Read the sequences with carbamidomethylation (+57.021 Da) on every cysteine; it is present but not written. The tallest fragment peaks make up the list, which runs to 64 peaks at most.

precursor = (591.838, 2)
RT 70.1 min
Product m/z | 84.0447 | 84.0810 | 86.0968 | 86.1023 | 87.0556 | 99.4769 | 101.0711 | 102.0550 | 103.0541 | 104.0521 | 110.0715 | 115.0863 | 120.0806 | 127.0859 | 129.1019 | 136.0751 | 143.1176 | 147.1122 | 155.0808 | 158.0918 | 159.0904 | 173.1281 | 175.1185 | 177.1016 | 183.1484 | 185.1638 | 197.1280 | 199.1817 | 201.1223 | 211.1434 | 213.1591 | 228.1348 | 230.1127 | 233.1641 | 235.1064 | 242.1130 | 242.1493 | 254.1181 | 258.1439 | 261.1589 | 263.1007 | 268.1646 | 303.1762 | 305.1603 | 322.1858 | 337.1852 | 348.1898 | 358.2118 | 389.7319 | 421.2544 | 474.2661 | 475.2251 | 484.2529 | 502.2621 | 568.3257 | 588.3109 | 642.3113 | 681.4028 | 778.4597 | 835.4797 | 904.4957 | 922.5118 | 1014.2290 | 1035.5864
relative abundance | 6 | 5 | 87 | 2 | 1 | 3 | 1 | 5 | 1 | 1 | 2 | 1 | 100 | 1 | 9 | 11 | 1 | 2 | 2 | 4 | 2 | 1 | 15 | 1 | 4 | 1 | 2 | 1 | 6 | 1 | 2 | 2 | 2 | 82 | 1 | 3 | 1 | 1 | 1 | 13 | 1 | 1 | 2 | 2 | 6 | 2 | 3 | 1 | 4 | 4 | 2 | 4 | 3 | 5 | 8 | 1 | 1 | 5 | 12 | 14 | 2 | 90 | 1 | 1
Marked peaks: 86.0968 -> imm(L/I), 120.0806 -> imm(F), 127.0859 -> int. GP-CO, 155.0808 -> int. GP, 158.0918 -> y1-NH3, 173.1281 -> int. IS-CO, 175.1185 -> y1, 183.1484 -> int. PL-CO, 201.1223 -> int. IS, 211.1434 -> int. PL, 233.1641 -> a2, 242.1130 -> int. SGP, 258.1439 -> int. ISG, 261.1589 -> b2, 268.1646 -> int. GPL, 305.1603 -> y2-NH3, 322.1858 -> y2, 348.1898 -> b3, 358.2118 -> int. PLF, 389.7319 -> y6²⁺, 421.2544 -> y3, 474.2661 -> a5, 484.2529 -> b5-H2O, 502.2621 -> b5, 568.3257 -> y4, 681.4028 -> y5, 778.4597 -> y6, 835.4797 -> y7, 904.4957 -> y8-H2O, 922.5118 -> y8, 1035.5864 -> y9
Candidate peptides:
* FISGPLFVFR (0.99)
Calculated monoisotopic mass: 1181.6597 Da; Share of listed intensity explained: 86%; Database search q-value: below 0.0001; From protein: ADP,ATP carrier protein (PTTT1_LOCUS27470, A0A8J9S6X2); Organism: Phaeodactylum tricornutum; Precursor neutral mass: 1181.661 Da; Order taken from the database: none

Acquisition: Taxon: Phaeodactylum tricornutum. The study follows the in vivo localisation of fluorescently tagged iron starvation induced proteins in the diatom Phaeodactylum tricornutum under different iron sources and iron status. A global proteomic analysis compared iron-deficient cells with iron-deficient cells exposed to the siderophore-analogue gallium-desferrichrome (Ga(III)-DFCH) to identify cellular responses to siderophores. Digestion of the proteins employed trypsin. The instrument was Q Exactive Plus.